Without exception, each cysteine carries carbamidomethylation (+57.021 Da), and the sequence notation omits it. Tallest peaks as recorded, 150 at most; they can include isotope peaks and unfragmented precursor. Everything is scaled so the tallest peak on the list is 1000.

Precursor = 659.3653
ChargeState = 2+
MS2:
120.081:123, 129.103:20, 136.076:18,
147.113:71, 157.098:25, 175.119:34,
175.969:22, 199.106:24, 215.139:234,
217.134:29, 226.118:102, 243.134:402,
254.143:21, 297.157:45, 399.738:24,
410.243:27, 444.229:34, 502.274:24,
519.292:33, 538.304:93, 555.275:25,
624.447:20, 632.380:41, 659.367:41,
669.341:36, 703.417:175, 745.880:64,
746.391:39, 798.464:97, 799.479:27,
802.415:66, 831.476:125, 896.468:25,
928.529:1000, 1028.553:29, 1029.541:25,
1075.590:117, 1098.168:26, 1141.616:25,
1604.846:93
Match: LEFPQAIQMLK, 0.99
PTMs: none; Calculated monoisotopic mass: 1316.7162 Da; Error: -0.1 ppm; Matched intensity: 78%; Backbone bonds with an ion: 7 of 10; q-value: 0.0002; Residues the ladder does not order: L1-E2, Q8-L10
Marked peaks: imm. F at 120.08 | y1-18 at 129.10 | y1 at 147.11 | a2 at 215.14 | int PQ at 226.12 | b2 at 243.13 | int PQA at 297.16 | int PQAI at 410.24 | int AIQM at 444.23 | y4-17 at 502.27 | y4 at 519.29 | y9^2 at 538.30 | y5 at 632.38 | precursor^2 at 659.37 | int PQAIQM at 669.34 | y6 at 703.42 | y7 at 831.48 | y8 at 928.53 | y9 at 1075.59

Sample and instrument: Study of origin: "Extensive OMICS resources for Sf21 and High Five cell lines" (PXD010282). Species listed for the study: Spodoptera frugiperda and Trichoplusia ni. Conditions of this sample: strain: High Five; material: cells; extract: tryptic peptides, high pH reversed-phase prefractionated; method: MaxQuant Andromeda peak list, HCD FTMS. Digestion of the proteins employed trypsin. Processing: isotope clusters collapsed and converted to charge 1; other peaks left as measured.